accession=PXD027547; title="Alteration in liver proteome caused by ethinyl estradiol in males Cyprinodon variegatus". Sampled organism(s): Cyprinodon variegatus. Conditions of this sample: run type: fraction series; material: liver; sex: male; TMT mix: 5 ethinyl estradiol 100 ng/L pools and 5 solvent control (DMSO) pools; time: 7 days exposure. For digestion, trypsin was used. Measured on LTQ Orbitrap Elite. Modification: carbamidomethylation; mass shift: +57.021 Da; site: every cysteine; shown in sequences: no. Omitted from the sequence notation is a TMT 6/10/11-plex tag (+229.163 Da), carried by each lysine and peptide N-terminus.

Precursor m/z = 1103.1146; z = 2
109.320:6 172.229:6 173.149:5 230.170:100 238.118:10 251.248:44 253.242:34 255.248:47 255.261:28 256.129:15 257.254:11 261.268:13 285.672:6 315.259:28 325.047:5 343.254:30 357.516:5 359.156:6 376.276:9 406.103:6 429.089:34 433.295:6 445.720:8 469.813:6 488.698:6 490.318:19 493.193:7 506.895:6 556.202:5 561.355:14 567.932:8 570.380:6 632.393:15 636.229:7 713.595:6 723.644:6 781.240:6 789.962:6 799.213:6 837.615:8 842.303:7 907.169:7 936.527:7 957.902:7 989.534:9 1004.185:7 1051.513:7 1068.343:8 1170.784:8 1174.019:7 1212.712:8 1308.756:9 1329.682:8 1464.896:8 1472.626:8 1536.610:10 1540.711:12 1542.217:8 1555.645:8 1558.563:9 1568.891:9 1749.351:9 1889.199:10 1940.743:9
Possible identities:
#1 LPGTIFTAADEVEAAGGK (confidence 0.90)
Modified residues: only the fixed ones; Monoisotopic mass: 2204.2094 Da; Bond coverage: 7 of 17; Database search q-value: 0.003; Observed mass: 2204.215 Da
Marked peaks: 230.17 is intact tag, 343.25 is b1, 315.26 is a1, 490.32 is y3, 632.39 is y5, 561.36 is y4, 376.28 is y1, 989.53 is y8, 1329.68 is y12-18, 433.30 is y2